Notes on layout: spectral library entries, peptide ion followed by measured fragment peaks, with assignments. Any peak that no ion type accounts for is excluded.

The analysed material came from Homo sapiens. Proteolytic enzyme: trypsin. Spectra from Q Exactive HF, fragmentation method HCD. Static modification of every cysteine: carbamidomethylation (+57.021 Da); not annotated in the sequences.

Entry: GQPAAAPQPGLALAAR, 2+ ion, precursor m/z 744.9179
141.103/47 internal PA-CO
158.092/12 a2
169.061/66 b2-NH3
169.098/136 internal PA
175.119/32 y1
186.088/144 b2
198.125/17 internal QP-CO
226.119/86 internal QP
240.135/305 internal PAA
246.157/10 y2
283.140/29 b3
297.157/21 internal QPA
311.172/236 internal PAAA
317.192/10 y3
323.170/14 internal PQP
326.182/11 a4
354.178/32 b4
368.195/26 internal QPAA
380.190/19 internal PQPG
384.740/13 y8++
408.185/15 b5-NH3
425.213/50 b5
468.257/14 a6
478.240/11 b6-H2O
479.227/28 b6-NH3
496.251/79 b6
501.314/14 y5
532.814/15 y11++
536.286/25 internal PAAAPQ
652.378/86 y14++
671.418/13 y7
751.441/15 y8-NH3
768.472/271 y8
896.529/38 y9
993.584/999 y10
1064.621/217 y11
1135.657/152 y12
1206.701/48 y13
1303.748/165 y14
Match probability: 0.99